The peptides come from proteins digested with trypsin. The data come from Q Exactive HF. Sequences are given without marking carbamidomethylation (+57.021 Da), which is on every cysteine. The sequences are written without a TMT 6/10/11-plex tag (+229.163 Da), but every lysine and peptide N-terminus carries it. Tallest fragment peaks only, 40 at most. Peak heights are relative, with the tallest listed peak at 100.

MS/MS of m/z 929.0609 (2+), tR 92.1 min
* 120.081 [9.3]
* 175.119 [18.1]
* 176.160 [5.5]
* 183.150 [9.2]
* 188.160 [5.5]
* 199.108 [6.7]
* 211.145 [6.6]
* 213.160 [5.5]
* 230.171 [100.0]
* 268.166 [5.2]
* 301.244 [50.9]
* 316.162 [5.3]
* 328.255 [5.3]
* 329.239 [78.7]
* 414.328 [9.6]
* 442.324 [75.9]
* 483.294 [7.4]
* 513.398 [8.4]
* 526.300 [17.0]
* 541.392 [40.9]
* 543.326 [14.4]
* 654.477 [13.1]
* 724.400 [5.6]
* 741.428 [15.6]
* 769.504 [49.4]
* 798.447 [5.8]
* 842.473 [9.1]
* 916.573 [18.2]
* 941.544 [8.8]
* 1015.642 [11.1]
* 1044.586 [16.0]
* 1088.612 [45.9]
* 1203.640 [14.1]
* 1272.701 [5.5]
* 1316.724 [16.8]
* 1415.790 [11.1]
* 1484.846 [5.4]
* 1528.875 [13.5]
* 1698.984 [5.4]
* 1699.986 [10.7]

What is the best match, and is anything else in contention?
VLVLDFVTPTPLGTR
Estimated confidence: very high, 99%

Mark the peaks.
- Imm-F, 120.081
- y1, 175.119
- int PL-CO, 183.150
- int TP, 199.108
- int PL, 211.145
- int LV, 213.160
- tag ion, 230.171
- int PLG, 268.166
- a1, 301.244
- y3-NH3, 316.162
- b1, 329.239
- a2, 414.328
- b2, 442.324
- a3, 513.398
- y5-NH3, 526.300
- b3, 541.392
- y5, 543.326
- b4, 654.477
- y7-NH3, 724.400
- y7, 741.428
- b5, 769.504
- y8, 842.473
- b6, 916.573
- y9, 941.544
- b7, 1015.642
- y10, 1088.612
- y11, 1203.640
- y12, 1316.724
- y13, 1415.790
- y14, 1528.875

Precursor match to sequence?
Taking 929.0560 as the calculated m/z, the error equals +5.3 ppm.

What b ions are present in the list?
b1, b2, b3, b4, b5, b6 and b7.